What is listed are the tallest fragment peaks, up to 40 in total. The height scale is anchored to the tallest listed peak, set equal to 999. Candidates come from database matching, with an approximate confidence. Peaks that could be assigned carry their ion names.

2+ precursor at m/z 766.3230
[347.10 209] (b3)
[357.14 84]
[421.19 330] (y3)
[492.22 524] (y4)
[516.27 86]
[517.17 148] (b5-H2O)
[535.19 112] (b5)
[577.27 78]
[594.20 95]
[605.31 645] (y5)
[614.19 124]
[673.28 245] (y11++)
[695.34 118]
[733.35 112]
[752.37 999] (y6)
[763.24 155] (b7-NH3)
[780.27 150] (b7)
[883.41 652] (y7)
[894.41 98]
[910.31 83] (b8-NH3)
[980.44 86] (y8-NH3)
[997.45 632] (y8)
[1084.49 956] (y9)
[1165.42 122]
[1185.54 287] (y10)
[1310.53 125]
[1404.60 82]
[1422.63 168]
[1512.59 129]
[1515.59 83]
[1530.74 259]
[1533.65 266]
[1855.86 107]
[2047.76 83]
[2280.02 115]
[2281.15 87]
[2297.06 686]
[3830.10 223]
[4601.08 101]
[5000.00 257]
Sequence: ADC[+57.0215]TSNMFLAMDR (prob. 0.99)
Mods: carbamidomethylation on C3; Formula: C61H98N18O22S3; Matched intensity: 63%; Residues the ladder does not order: A1-D2, M11-R13

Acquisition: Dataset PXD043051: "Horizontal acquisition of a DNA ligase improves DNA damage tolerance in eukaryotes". Source organism: Adineta vaga. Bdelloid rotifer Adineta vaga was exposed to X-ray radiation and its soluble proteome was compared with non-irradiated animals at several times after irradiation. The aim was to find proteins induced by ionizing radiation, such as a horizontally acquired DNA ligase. Recorded for this sample: material: whole animal soluble protein extract. Cleaved with trypsin. Acquisition instrument: timsTOF Pro.